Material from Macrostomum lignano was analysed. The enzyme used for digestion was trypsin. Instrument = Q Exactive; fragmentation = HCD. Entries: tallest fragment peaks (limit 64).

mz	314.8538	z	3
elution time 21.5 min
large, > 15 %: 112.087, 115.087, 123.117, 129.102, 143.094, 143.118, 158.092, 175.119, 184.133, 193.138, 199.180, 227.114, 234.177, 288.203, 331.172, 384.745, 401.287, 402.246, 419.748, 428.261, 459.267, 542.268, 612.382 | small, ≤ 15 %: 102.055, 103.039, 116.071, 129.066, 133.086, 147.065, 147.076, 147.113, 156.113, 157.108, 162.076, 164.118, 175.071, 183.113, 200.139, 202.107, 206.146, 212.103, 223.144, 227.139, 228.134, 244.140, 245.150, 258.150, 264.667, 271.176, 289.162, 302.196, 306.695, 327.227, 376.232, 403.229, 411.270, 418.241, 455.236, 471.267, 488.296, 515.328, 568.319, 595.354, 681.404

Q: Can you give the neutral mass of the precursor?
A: 941.540 Da = 3 × (m/z − 1.00728).

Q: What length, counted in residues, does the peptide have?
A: It has 8 residues.

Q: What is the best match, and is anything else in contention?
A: SSRPNLLR, 99%

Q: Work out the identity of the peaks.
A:
175.119 → y1
428.261 → y7++
288.203 → y2
612.382 → y5
419.748 → y7-NH3++
384.745 → y6++
158.092 → y1-NH3
331.172 → b3
401.287 → y3
112.087 → imm. R-NH3
542.268 → b5
147.076 → a2
515.328 → y4
306.695 → y5++
376.232 → y6-NH3++
271.176 → y2-NH3
455.236 → internal SRPN
595.354 → y5-NH3
157.108 → y1-H2O
175.071 → b2